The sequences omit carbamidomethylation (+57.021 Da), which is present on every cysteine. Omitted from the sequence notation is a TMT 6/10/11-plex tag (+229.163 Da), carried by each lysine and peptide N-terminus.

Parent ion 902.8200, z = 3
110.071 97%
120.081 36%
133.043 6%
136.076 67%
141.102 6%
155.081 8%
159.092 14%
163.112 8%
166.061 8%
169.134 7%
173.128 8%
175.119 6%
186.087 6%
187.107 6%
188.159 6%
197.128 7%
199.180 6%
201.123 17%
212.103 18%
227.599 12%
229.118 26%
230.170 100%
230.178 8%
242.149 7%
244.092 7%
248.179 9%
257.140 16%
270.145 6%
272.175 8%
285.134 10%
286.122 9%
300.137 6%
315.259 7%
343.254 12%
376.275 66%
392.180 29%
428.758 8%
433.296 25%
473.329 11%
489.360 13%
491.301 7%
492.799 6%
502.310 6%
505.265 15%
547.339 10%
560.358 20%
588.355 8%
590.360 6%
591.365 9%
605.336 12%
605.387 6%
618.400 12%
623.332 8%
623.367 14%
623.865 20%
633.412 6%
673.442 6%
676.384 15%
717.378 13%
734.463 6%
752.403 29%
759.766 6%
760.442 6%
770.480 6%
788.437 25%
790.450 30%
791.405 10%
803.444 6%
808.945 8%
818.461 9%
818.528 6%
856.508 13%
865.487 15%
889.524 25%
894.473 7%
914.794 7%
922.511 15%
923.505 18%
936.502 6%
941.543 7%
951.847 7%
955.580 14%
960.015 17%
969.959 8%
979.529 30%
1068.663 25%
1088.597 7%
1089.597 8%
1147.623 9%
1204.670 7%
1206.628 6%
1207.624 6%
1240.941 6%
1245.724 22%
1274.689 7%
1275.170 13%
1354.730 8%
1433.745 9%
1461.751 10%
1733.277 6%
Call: IMMFIGGPATQGPGMVVGDELK [confident, 99%]
Calculated mass: 2705.4360 Da
Precursor mass error: +0.8 ppm
Bond coverage: 13 of 21
Protein match: Protein transport protein Sec23A (Sec23a, Q01405)
Location: 286-307
Protein's organism: Mus musculus
Measured neutral mass: 2705.438 Da
Residues the ladder does not order: P8-A9, T10-G12, P13-V16, G18-D19
Identified fragments: y1 (376.28), y2 (489.36), y3 (618.40), y5 (790.45), y6 (889.52), b1 (343.25), b3 (605.34), b4 (752.40), b5 (865.49), b6 (922.51), b7 (979.53), b9 (1147.62), b12 (1433.75), a1 (315.26), int GGP (212.10), int PAT (270.15), int PGM (286.12), imm(F) (120.08), whole tag (230.17)

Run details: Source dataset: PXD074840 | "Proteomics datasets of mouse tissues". Organism of origin: Mus musculus. Experimental condition: strain: C57BL/6N; sex: male and female mixed in TMT set. Cleaved with trypsin. Instrument: Orbitrap Exploris 240 (fragmentation by HCD).